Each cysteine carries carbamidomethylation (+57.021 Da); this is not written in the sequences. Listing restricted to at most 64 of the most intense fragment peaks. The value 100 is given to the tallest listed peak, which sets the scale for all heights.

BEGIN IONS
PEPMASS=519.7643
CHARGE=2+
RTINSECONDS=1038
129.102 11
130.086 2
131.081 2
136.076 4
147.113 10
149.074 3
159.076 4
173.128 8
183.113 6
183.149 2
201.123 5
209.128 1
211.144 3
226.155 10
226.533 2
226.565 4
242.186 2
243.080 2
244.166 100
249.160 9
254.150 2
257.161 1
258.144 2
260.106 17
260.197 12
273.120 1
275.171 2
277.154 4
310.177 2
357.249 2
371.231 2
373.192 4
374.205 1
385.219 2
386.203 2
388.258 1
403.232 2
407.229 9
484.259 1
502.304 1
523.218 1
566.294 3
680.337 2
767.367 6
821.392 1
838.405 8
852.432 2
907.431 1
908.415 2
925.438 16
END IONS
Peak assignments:
y1 +K	147.113
y2 +Q	275.171
y3 +Q	403.232
y4 +Y	566.294
y5 +N	680.337
y6 +S	767.367
y7 +A	838.405
y8 +S	925.438
b2 +IS	201.123
y1-H2O	129.102
y1-NH3	130.086
y2-H2O	257.161
y2-NH3	258.144
y3-H2O	385.219
y3-NH3	386.203
y8-H2O	907.431
y8-NH3	908.415
b2-H2O	183.113
b3-H2O	254.150
a2	173.128
a3	244.166
int SA-CO	131.081
int SA	159.076
int ASN	273.120
imm(Y)	136.076
Possible sequences:
1. ISASNYQQK 99%
Formula: C44H71N13O16
Calculated mass: 1037.5142 Da
Mass error: -0.1 ppm
Matched intensity: 68%
Cleavages seen: 8 of 8
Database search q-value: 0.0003
From protein: CRISPR system Cms protein Csm5 (Ferpe_1550, H9UDM4)
Residues: 282-290
Taxon: Fervidobacterium pennivorans
Measured neutral mass: 1037.514 Da

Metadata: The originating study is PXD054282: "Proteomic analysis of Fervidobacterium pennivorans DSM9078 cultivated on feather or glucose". Taxon: Fervidobacterium pennivorans DSM 9078. Digestion protease: trypsin. The data come from Orbitrap Exploris 480.